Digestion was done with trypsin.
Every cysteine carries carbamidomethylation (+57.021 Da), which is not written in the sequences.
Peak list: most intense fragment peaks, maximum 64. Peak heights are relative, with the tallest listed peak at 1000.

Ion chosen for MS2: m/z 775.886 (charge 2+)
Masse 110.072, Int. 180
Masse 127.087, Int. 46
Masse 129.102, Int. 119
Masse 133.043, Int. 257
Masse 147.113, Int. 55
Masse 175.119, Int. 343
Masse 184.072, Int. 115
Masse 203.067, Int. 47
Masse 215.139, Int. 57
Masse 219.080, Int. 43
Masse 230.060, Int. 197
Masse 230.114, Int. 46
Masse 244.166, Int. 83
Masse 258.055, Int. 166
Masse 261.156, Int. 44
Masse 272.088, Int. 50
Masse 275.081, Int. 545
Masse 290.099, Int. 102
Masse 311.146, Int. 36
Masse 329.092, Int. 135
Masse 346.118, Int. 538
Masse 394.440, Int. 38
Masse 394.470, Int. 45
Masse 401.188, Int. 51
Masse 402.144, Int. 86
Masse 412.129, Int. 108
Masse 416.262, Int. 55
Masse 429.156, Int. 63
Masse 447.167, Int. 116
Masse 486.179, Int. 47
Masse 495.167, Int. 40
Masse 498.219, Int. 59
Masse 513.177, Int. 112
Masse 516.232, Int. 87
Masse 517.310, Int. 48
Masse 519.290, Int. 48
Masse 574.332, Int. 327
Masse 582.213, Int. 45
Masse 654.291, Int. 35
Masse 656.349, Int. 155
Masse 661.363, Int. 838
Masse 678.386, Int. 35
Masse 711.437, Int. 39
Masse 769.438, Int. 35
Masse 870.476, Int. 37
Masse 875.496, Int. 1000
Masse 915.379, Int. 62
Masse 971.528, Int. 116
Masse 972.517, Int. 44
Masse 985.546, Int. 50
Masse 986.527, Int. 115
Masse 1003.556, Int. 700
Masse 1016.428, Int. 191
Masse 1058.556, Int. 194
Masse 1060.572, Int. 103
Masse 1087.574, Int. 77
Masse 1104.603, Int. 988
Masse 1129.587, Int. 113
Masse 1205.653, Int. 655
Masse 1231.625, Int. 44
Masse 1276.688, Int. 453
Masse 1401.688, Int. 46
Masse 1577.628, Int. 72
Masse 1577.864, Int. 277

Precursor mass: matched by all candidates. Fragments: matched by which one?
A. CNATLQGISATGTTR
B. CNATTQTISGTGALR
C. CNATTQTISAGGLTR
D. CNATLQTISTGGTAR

CNATTQTISGTGALR, option B. Ion types: b and y; matched: 7 for A, 13 for B, 11 for C and 7 for D.

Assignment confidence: very strong
Labelled peaks: 133.043 a1; 175.119 y1; 215.139 TI internal; 230.114 TQ internal; 258.055 b2-NH3; 275.081 b2; 329.092 b3-NH3; 346.118 b3; 416.262 y4; 429.156 b4-H2O; 447.167 b4; 517.310 y5; 574.332 y6; 661.363 y7; 875.496 y9; 985.546 y10-H2O; 986.527 y10-NH3; 1003.556 y10; 1087.574 y11-NH3; 1104.603 y11; 1205.653 y12; 1276.688 y13